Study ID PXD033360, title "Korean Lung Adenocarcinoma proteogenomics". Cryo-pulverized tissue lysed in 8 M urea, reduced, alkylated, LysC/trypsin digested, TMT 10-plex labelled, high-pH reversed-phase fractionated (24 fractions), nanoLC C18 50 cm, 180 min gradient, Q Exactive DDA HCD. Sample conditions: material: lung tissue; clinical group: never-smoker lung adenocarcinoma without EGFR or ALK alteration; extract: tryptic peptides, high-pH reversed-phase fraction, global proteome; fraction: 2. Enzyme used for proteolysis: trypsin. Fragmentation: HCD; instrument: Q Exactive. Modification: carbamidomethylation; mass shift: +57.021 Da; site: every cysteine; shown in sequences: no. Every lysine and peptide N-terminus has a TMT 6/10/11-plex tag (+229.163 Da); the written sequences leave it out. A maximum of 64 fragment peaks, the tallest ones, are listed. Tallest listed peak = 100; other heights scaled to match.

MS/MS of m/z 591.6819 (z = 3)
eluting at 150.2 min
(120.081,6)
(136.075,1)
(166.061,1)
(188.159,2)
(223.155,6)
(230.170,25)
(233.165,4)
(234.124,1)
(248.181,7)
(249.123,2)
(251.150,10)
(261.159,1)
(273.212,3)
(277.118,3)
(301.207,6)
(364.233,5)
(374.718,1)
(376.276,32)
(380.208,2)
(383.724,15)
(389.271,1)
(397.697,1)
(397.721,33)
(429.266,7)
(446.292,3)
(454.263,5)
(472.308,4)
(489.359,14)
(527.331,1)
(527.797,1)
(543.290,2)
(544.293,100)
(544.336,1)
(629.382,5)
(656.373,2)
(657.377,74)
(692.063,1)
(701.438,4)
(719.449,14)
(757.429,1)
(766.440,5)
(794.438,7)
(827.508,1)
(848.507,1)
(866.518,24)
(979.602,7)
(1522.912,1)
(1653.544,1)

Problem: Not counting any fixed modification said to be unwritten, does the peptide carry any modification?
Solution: No, none to report.

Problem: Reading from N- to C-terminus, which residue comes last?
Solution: It is lysine (K).

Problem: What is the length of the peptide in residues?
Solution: Peptide length = 11 residues.

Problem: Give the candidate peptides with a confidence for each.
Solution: AQDLHLFETLK
Probability: 99%

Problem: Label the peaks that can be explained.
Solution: {"imm(F)": 120.081, "LH-CO internal": 223.155, "tag ion": 230.170, "LF-CO internal": 233.165, "FE-CO internal": 249.123, "LH internal": 251.150, "LF internal": 261.159, "a_1": 273.212, "FE internal": 277.118, "b_1": 301.207, "LHL internal": 364.233, "y_1": 376.276, "b_5++": 397.721, "b_2": 429.266, "b_6++": 454.263, "y_2": 489.359, "b_7++": 527.797, "b_3": 544.293, "a_4": 629.382, "b_4": 657.377, "y_4-H2O": 701.438, "y_4": 719.449, "a_5": 766.440, "b_5": 794.438, "y_5-H2O": 848.507, "y_5": 866.518, "y_6": 979.602}

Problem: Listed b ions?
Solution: b1, b2, b3, b4, b5, b6 and b7.

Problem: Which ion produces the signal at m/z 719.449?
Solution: At m/z 719.449: y_4, corresponding to the last 4 residues (ETLK), charge 1+.